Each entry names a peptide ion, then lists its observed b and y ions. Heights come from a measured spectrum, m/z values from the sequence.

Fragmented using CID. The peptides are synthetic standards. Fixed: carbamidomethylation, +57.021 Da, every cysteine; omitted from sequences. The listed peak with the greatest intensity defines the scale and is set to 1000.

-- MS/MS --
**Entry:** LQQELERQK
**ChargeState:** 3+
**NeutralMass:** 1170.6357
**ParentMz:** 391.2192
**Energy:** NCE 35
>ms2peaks
- x: 216.140 | intensity: 20 | id: y3++
- x: 242.150 | intensity: 180 | id: b2
- x: 337.203 | intensity: 100 | id: y5++
- x: 370.208 | intensity: 20 | id: b3
- x: 401.725 | intensity: 50 | id: y6++
- x: 431.272 | intensity: 20 | id: y3
- x: 465.754 | intensity: 1000 | id: y7++
- x: 499.251 | intensity: 30 | id: b4
- x: 513.272 | intensity: 20 | id: b8++
- x: 529.783 | intensity: 380 | id: y8++
- x: 560.315 | intensity: 10 | id: y4

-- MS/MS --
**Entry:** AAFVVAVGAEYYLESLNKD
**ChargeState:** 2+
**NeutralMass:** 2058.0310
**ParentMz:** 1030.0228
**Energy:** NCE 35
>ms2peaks
- x: 376.183 | intensity: 140 | id: y3
- x: 389.218 | intensity: 120 | id: b4
- x: 488.287 | intensity: 210 | id: b5
- x: 489.267 | intensity: 160 | id: y4
- x: 559.324 | intensity: 530 | id: b6
- x: 572.780 | intensity: 60 | id: y9++
- x: 576.299 | intensity: 760 | id: y5
- x: 658.392 | intensity: 660 | id: b7
- x: 705.341 | intensity: 460 | id: y6
- x: 715.414 | intensity: 220 | id: b8
- x: 786.451 | intensity: 310 | id: b9
- x: 818.425 | intensity: 420 | id: y7
- x: 915.493 | intensity: 420 | id: b10
- x: 958.986 | intensity: 60 | id: y17++
- x: 963.504 | intensity: 620 | id: b18++
- x: 981.489 | intensity: 540 | id: y8
- x: 994.504 | intensity: 60 | id: y18++
- x: 1078.557 | intensity: 310 | id: b11
- x: 1144.552 | intensity: 450 | id: y9
- x: 1241.620 | intensity: 440 | id: b12
- x: 1273.595 | intensity: 330 | id: y10
- x: 1344.632 | intensity: 390 | id: y11
- x: 1354.704 | intensity: 360 | id: b13
- x: 1401.653 | intensity: 1000 | id: y12
- x: 1483.747 | intensity: 860 | id: b14
- x: 1500.722 | intensity: 220 | id: y13
- x: 1570.779 | intensity: 100 | id: b15
- x: 1571.759 | intensity: 330 | id: y14
- x: 1670.827 | intensity: 70 | id: y15
- x: 1683.863 | intensity: 60 | id: b16
- x: 1769.896 | intensity: 10 | id: y16
- x: 1797.906 | intensity: 100 | id: b17

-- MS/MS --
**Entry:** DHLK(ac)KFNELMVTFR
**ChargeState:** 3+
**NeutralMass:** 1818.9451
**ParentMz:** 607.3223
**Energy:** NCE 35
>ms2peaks
- x: 175.119 | intensity: 10 | id: y1
- x: 253.093 | intensity: 300 | id: b2
- x: 261.655 | intensity: 10 | id: y4++
- x: 322.187 | intensity: 40 | id: y2
- x: 327.176 | intensity: 30 | id: y5++
- x: 366.177 | intensity: 130 | id: b3
- x: 383.718 | intensity: 10 | id: y6++
- x: 406.227 | intensity: 60 | id: b6++
- x: 423.235 | intensity: 340 | id: y3
- x: 463.248 | intensity: 90 | id: b7++
- x: 505.260 | intensity: 70 | id: y8++
- x: 522.303 | intensity: 690 | id: y4
- x: 527.769 | intensity: 180 | id: b8++
- x: 536.283 | intensity: 250 | id: b4
- x: 578.795 | intensity: 100 | id: y9++
- x: 584.311 | intensity: 440 | id: b9++
- x: 642.842 | intensity: 190 | id: y10++
- x: 649.832 | intensity: 230 | id: b10++
- x: 653.344 | intensity: 1000 | id: y5
- x: 664.378 | intensity: 70 | id: b5
- x: 699.366 | intensity: 90 | id: b11++
- x: 727.895 | intensity: 540 | id: y11++
- x: 749.890 | intensity: 30 | id: b12++
- x: 766.428 | intensity: 430 | id: y6
- x: 784.437 | intensity: 990 | id: y12++
- x: 811.446 | intensity: 50 | id: b6
- x: 823.424 | intensity: 20 | id: b13++
- x: 895.471 | intensity: 810 | id: y7
- x: 925.489 | intensity: 30 | id: b7
- x: 1009.514 | intensity: 80 | id: y8
- x: 1054.532 | intensity: 20 | id: b8
- x: 1156.582 | intensity: 50 | id: y9
- x: 1167.616 | intensity: 10 | id: b9
- x: 1284.677 | intensity: 20 | id: y10

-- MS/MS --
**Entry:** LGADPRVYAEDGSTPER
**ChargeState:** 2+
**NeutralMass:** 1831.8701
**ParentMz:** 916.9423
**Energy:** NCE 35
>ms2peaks
- x: 646.315 | intensity: 80 | id: y6
- x: 716.839 | intensity: 10 | id: b14++
- x: 738.857 | intensity: 1000 | id: y13++
- x: 831.890 | intensity: 50 | id: y15++
- x: 1187.569 | intensity: 30 | id: b11

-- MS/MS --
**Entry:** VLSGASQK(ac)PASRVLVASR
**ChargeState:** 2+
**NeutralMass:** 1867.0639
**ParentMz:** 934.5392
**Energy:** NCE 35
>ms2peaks
- x: 262.151 | intensity: 20 | id: y2
- x: 300.192 | intensity: 50 | id: b3
- x: 333.188 | intensity: 540 | id: y3
- x: 357.213 | intensity: 90 | id: b4
- x: 428.250 | intensity: 150 | id: b5
- x: 432.257 | intensity: 370 | id: y4
- x: 491.272 | intensity: 50 | id: b10++
- x: 515.282 | intensity: 70 | id: b6
- x: 528.320 | intensity: 430 | id: y10++
- x: 545.341 | intensity: 430 | id: y5
- x: 612.838 | intensity: 110 | id: b12++
- x: 613.372 | intensity: 650 | id: y11++
- x: 643.341 | intensity: 210 | id: b7
- x: 644.409 | intensity: 810 | id: y6
- x: 662.373 | intensity: 200 | id: b13++
- x: 677.402 | intensity: 140 | id: y12++
- x: 718.915 | intensity: 150 | id: b14++
- x: 720.918 | intensity: 420 | id: y13++
- x: 756.436 | intensity: 310 | id: y14++
- x: 768.449 | intensity: 210 | id: b15++
- x: 784.947 | intensity: 430 | id: y15++
- x: 800.510 | intensity: 120 | id: y7
- x: 803.967 | intensity: 130 | id: b16++
- x: 813.446 | intensity: 480 | id: b8
- x: 828.463 | intensity: 960 | id: y16++
- x: 847.483 | intensity: 50 | id: b17++
- x: 885.005 | intensity: 160 | id: y17++
- x: 887.542 | intensity: 260 | id: y8
- x: 910.499 | intensity: 1000 | id: b9
- x: 958.579 | intensity: 30 | id: y9
- x: 981.536 | intensity: 150 | id: b10
- x: 1055.632 | intensity: 580 | id: y10
- x: 1068.568 | intensity: 60 | id: b11
- x: 1224.670 | intensity: 470 | id: b12
- x: 1225.738 | intensity: 490 | id: y11
- x: 1323.738 | intensity: 310 | id: b13
- x: 1353.796 | intensity: 50 | id: y12
- x: 1436.822 | intensity: 360 | id: b14
- x: 1440.828 | intensity: 60 | id: y13
- x: 1511.865 | intensity: 50 | id: y14
- x: 1535.890 | intensity: 540 | id: b15
- x: 1606.927 | intensity: 310 | id: b16
- x: 1655.919 | intensity: 20 | id: y16
- x: 1693.960 | intensity: 760 | id: b17

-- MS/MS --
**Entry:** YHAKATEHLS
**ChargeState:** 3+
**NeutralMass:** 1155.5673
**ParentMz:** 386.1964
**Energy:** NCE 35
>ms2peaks
- x: 219.134 | intensity: 80 | id: y2
- x: 250.634 | intensity: 40 | id: b4++
- x: 286.153 | intensity: 30 | id: b5++
- x: 293.645 | intensity: 20 | id: y5++
- x: 301.130 | intensity: 270 | id: b2
- x: 329.164 | intensity: 30 | id: y6++
- x: 336.677 | intensity: 20 | id: b6++
- x: 356.193 | intensity: 30 | id: y3
- x: 372.167 | intensity: 130 | id: b3
- x: 393.211 | intensity: 10 | id: y7++
- x: 428.730 | intensity: 280 | id: y8++
- x: 469.728 | intensity: 1000 | id: b8++
- x: 485.235 | intensity: 50 | id: y4
- x: 497.259 | intensity: 340 | id: y9++
- x: 500.262 | intensity: 40 | id: b4
- x: 526.270 | intensity: 190 | id: b9++
- x: 571.299 | intensity: 10 | id: b5
- x: 586.283 | intensity: 30 | id: y5
- x: 657.320 | intensity: 40 | id: y6

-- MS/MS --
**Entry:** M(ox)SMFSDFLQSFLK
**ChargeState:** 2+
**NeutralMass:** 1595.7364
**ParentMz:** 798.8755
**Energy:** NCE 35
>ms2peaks
- x: 235.075 | intensity: 70 | id: b2
- x: 260.197 | intensity: 20 | id: y2
- x: 366.115 | intensity: 370 | id: b3
- x: 407.265 | intensity: 120 | id: y3
- x: 494.297 | intensity: 490 | id: y4
- x: 513.184 | intensity: 130 | id: b4
- x: 542.787 | intensity: 30 | id: y9++
- x: 600.216 | intensity: 60 | id: b5
- x: 616.322 | intensity: 50 | id: y10++
- x: 622.356 | intensity: 420 | id: y5
- x: 681.842 | intensity: 40 | id: y11++
- x: 715.243 | intensity: 180 | id: b6
- x: 735.440 | intensity: 530 | id: y6
- x: 862.311 | intensity: 100 | id: b7
- x: 882.508 | intensity: 260 | id: y7
- x: 975.395 | intensity: 190 | id: b8
- x: 997.535 | intensity: 370 | id: y8
- x: 1084.567 | intensity: 1000 | id: y9
- x: 1103.454 | intensity: 250 | id: b9
- x: 1190.486 | intensity: 70 | id: b10
- x: 1231.636 | intensity: 970 | id: y10
- x: 1337.554 | intensity: 90 | id: b11
- x: 1362.676 | intensity: 180 | id: y11
- x: 1449.708 | intensity: 70 | id: y12
- x: 1450.638 | intensity: 150 | id: b12

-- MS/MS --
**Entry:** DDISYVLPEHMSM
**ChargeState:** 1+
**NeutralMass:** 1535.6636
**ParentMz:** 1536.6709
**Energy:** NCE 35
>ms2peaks
- x: 505.190 | intensity: 90 | id: y4
- x: 594.241 | intensity: 10 | id: b5
- x: 693.309 | intensity: 50 | id: b6
- x: 731.285 | intensity: 1000 | id: y6
- x: 806.393 | intensity: 50 | id: b7
- x: 844.369 | intensity: 390 | id: y7
- x: 903.446 | intensity: 10 | id: b8
- x: 943.438 | intensity: 100 | id: y8
- x: 1032.488 | intensity: 20 | id: b9
- x: 1106.501 | intensity: 80 | id: y9
- x: 1169.547 | intensity: 320 | id: b10
- x: 1193.533 | intensity: 90 | id: y10
- x: 1300.588 | intensity: 610 | id: b11
- x: 1306.617 | intensity: 400 | id: y11
- x: 1387.620 | intensity: 290 | id: b12
- x: 1421.644 | intensity: 180 | id: y12

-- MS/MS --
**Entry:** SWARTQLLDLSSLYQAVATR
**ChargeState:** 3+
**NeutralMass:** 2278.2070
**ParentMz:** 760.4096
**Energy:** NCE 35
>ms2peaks
- x: 259.158 | intensity: 10 | id: y5++
- x: 274.119 | intensity: 30 | id: b2
- x: 276.167 | intensity: 110 | id: y2
- x: 345.156 | intensity: 10 | id: b3
- x: 347.204 | intensity: 360 | id: y3
- x: 404.719 | intensity: 20 | id: y7++
- x: 446.272 | intensity: 280 | id: y4
- x: 461.261 | intensity: 20 | id: y8++
- x: 478.769 | intensity: 20 | id: b8++
- x: 501.257 | intensity: 40 | id: b4
- x: 504.777 | intensity: 20 | id: y9++
- x: 517.309 | intensity: 200 | id: y5
- x: 536.283 | intensity: 90 | id: b9++
- x: 548.293 | intensity: 30 | id: y10++
- x: 592.825 | intensity: 190 | id: b10++
- x: 602.305 | intensity: 20 | id: b5
- x: 604.835 | intensity: 10 | id: y11++
- x: 636.341 | intensity: 160 | id: b11++
- x: 645.368 | intensity: 250 | id: y6
- x: 662.349 | intensity: 140 | id: y12++
- x: 679.857 | intensity: 80 | id: b12++
- x: 718.891 | intensity: 160 | id: y13++
- x: 730.363 | intensity: 80 | id: b6
- x: 736.399 | intensity: 400 | id: b13++
- x: 775.433 | intensity: 20 | id: y14++
- x: 808.431 | intensity: 710 | id: y7
- x: 817.930 | intensity: 160 | id: b14++
- x: 839.462 | intensity: 20 | id: y15++
- x: 843.447 | intensity: 60 | id: b7
- x: 881.960 | intensity: 280 | id: b15++
- x: 889.986 | intensity: 30 | id: y16++
- x: 917.478 | intensity: 550 | id: b16++
- x: 921.515 | intensity: 120 | id: y8
- x: 956.531 | intensity: 130 | id: b8
- x: 967.013 | intensity: 1000 | id: b17++
- x: 968.037 | intensity: 540 | id: y17++
- x: 1002.531 | intensity: 740 | id: b18++
- x: 1003.555 | intensity: 550 | id: y18++
- x: 1008.547 | intensity: 140 | id: y9
- x: 1053.055 | intensity: 90 | id: b19++
- x: 1071.558 | intensity: 60 | id: b9
- x: 1095.579 | intensity: 80 | id: y10
- x: 1096.595 | intensity: 40 | id: y19++
- x: 1184.642 | intensity: 30 | id: b10
- x: 1271.674 | intensity: 30 | id: b11
- x: 1323.690 | intensity: 20 | id: y12
- x: 1358.706 | intensity: 20 | id: b12
- x: 1471.790 | intensity: 10 | id: b13

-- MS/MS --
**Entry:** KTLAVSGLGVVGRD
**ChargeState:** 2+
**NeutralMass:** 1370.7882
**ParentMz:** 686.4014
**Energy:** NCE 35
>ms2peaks
- x: 230.150 | intensity: 40 | id: b2
- x: 290.146 | intensity: 40 | id: y2
- x: 329.200 | intensity: 10 | id: b7++
- x: 343.234 | intensity: 50 | id: b3
- x: 347.167 | intensity: 110 | id: y3
- x: 358.208 | intensity: 30 | id: y7++
- x: 386.719 | intensity: 30 | id: y8++
- x: 414.271 | intensity: 110 | id: b4
- x: 430.235 | intensity: 20 | id: y9++
- x: 446.236 | intensity: 190 | id: y4
- x: 463.787 | intensity: 10 | id: b10++
- x: 479.769 | intensity: 20 | id: y10++
- x: 513.340 | intensity: 290 | id: b5
- x: 515.288 | intensity: 140 | id: y11++
- x: 541.832 | intensity: 30 | id: b12++
- x: 545.304 | intensity: 70 | id: y5
- x: 571.830 | intensity: 120 | id: y12++
- x: 600.372 | intensity: 190 | id: b6
- x: 602.326 | intensity: 380 | id: y6
- x: 619.883 | intensity: 770 | id: b13++
- x: 622.354 | intensity: 110 | id: y13++
- x: 657.393 | intensity: 190 | id: b7
- x: 715.410 | intensity: 160 | id: y7
- x: 770.477 | intensity: 180 | id: b8
- x: 772.431 | intensity: 410 | id: y8
- x: 827.499 | intensity: 70 | id: b9
- x: 859.463 | intensity: 1000 | id: y9
- x: 926.567 | intensity: 140 | id: b10
- x: 958.532 | intensity: 430 | id: y10
- x: 1025.635 | intensity: 130 | id: b11
- x: 1029.569 | intensity: 310 | id: y11
- x: 1082.657 | intensity: 30 | id: b12
- x: 1142.653 | intensity: 270 | id: y12
- x: 1243.700 | intensity: 360 | id: y13

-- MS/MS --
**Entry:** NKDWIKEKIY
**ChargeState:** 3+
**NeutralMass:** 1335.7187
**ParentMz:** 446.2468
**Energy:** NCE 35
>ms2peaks
- x: 182.081 | intensity: 396 | id: y1
- x: 212.134 | intensity: 17 | id: y3++
- x: 243.145 | intensity: 138 | id: b2
- x: 272.629 | intensity: 448 | id: b4++
- x: 276.655 | intensity: 34 | id: y4++
- x: 295.165 | intensity: 138 | id: y2
- x: 329.171 | intensity: 793 | id: b5++
- x: 340.703 | intensity: 172 | id: y5++
- x: 358.172 | intensity: 448 | id: b3
- x: 393.219 | intensity: 155 | id: b6++
- x: 397.245 | intensity: 224 | id: y6++
- x: 423.260 | intensity: 379 | id: y3
- x: 457.740 | intensity: 34 | id: b7++
- x: 490.284 | intensity: 741 | id: y7++
- x: 521.788 | intensity: 345 | id: b8++
- x: 544.251 | intensity: 190 | id: b4
- x: 547.798 | intensity: 896 | id: y8++
- x: 552.303 | intensity: 259 | id: y4
- x: 578.330 | intensity: 1000 | id: b9++
- x: 611.845 | intensity: 828 | id: y9++
- x: 657.336 | intensity: 207 | id: b5
- x: 680.398 | intensity: 396 | id: y5
- x: 793.482 | intensity: 52 | id: y6
- x: 914.473 | intensity: 69 | id: b7
- x: 979.561 | intensity: 17 | id: y7

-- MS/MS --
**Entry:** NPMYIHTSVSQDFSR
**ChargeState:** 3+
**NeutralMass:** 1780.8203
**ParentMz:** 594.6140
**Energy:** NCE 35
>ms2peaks
- x: 175.119 | intensity: 38 | id: y1
- x: 212.103 | intensity: 77 | id: b2
- x: 262.151 | intensity: 58 | id: y2
- x: 326.656 | intensity: 58 | id: y5++
- x: 343.143 | intensity: 135 | id: b3
- x: 370.172 | intensity: 231 | id: y6++
- x: 378.679 | intensity: 58 | id: b6++
- x: 409.219 | intensity: 231 | id: y3
- x: 419.706 | intensity: 96 | id: y7++
- x: 429.202 | intensity: 115 | id: b7++
- x: 463.222 | intensity: 154 | id: y8++
- x: 472.718 | intensity: 173 | id: b8++
- x: 506.207 | intensity: 135 | id: b4
- x: 513.746 | intensity: 462 | id: y9++
- x: 522.253 | intensity: 231 | id: b9++
- x: 524.246 | intensity: 635 | id: y4
- x: 565.769 | intensity: 115 | id: b10++
- x: 619.291 | intensity: 77 | id: b5
- x: 629.798 | intensity: 135 | id: b11++
- x: 638.818 | intensity: 404 | id: y11++
- x: 652.305 | intensity: 269 | id: y5
- x: 687.311 | intensity: 192 | id: b12++
- x: 720.349 | intensity: 1000 | id: y12++
- x: 739.337 | intensity: 558 | id: y6
- x: 756.350 | intensity: 77 | id: b6
- x: 760.846 | intensity: 96 | id: b13++
- x: 785.870 | intensity: 750 | id: y13++
- x: 804.362 | intensity: 115 | id: b14++
- x: 834.396 | intensity: 135 | id: y14++
- x: 838.405 | intensity: 192 | id: y7
- x: 857.397 | intensity: 19 | id: b7
- x: 925.437 | intensity: 96 | id: y8
- x: 944.429 | intensity: 154 | id: b8
- x: 1026.485 | intensity: 135 | id: y9
- x: 1043.498 | intensity: 96 | id: b9

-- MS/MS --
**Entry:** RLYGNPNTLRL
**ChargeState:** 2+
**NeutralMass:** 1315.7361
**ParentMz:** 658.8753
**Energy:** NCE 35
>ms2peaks
- x: 270.192 | intensity: 22 | id: b2
- x: 288.203 | intensity: 34 | id: y2
- x: 401.287 | intensity: 34 | id: y3
- x: 433.256 | intensity: 34 | id: b3
- x: 458.735 | intensity: 112 | id: b8++
- x: 490.277 | intensity: 34 | id: b4
- x: 502.335 | intensity: 34 | id: y4
- x: 515.277 | intensity: 11 | id: b9++
- x: 580.825 | intensity: 67 | id: y10++
- x: 593.328 | intensity: 1000 | id: b10++
- x: 604.320 | intensity: 348 | id: b5
- x: 616.378 | intensity: 22 | id: y5
- x: 701.373 | intensity: 22 | id: b6
- x: 713.430 | intensity: 135 | id: y6
- x: 815.416 | intensity: 90 | id: b7
- x: 827.473 | intensity: 34 | id: y7
- x: 884.495 | intensity: 67 | id: y8
- x: 916.464 | intensity: 135 | id: b8
- x: 1029.548 | intensity: 146 | id: b9
- x: 1047.558 | intensity: 146 | id: y9
- x: 1160.642 | intensity: 146 | id: y10

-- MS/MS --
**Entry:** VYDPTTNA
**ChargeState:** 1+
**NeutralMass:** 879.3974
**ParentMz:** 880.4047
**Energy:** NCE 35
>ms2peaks
- x: 305.146 | intensity: 40 | id: y3
- x: 378.166 | intensity: 20 | id: b3
- x: 406.193 | intensity: 20 | id: y4
- x: 475.219 | intensity: 10 | id: b4
- x: 503.246 | intensity: 1000 | id: y5
- x: 576.266 | intensity: 80 | id: b5
- x: 618.273 | intensity: 500 | id: y6
- x: 677.314 | intensity: 490 | id: b6
- x: 781.336 | intensity: 20 | id: y7
- x: 791.357 | intensity: 680 | id: b7